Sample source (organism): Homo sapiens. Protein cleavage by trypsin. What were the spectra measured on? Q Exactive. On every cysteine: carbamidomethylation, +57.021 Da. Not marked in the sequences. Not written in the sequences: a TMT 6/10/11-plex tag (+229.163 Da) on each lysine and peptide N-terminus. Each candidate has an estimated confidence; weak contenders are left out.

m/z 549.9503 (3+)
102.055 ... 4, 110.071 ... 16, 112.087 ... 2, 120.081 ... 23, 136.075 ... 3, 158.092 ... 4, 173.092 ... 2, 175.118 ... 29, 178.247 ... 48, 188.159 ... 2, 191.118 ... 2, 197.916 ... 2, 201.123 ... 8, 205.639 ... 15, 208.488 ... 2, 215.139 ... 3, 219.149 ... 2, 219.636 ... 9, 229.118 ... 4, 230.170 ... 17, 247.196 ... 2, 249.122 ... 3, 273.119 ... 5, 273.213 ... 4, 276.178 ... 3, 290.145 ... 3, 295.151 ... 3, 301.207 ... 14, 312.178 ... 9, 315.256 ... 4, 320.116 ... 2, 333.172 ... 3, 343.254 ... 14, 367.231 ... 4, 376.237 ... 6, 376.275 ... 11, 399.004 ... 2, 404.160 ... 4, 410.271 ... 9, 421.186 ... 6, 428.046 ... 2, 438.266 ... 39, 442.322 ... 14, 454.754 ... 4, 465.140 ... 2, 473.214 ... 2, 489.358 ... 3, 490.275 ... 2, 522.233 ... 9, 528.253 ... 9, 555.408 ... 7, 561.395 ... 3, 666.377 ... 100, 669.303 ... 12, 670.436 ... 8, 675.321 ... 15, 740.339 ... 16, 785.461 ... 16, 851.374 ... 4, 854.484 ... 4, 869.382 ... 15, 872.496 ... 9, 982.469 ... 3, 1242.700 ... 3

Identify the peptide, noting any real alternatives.
AHLDIEAFTMDR
Probability correct: 99%
Also possible: none in contention

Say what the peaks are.
666.377 is b4 | 438.266 is b2 | 175.118 is y1 | 120.081 is Imm-F | 230.170 is tag ion | 110.071 is Imm-H | 740.339 is y6 | 869.382 is y7 | 301.207 is b1 | 669.303 is y5 | 522.233 is y4 | 219.636 is b2(2+) | 410.271 is a2 | 201.123 is int(LD-CO) | 421.186 is y3 | 273.119 is y2-NH3 | 158.092 is y1-NH3 | 229.118 is int(LD) | 454.754 is b6(2+) | 851.374 is y7-H2O | 273.213 is a1 | 404.160 is y3-NH3 | 102.055 is Imm-E | 982.469 is y8 | 249.122 is int(FT) | 276.178 is b3(2+) | 290.145 is y2 | 112.087 is Imm-R-NH3 | 490.275 is b7(2+)

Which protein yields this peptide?
Argininosuccinate synthase (ASS1, P00966), residues 293 to 304.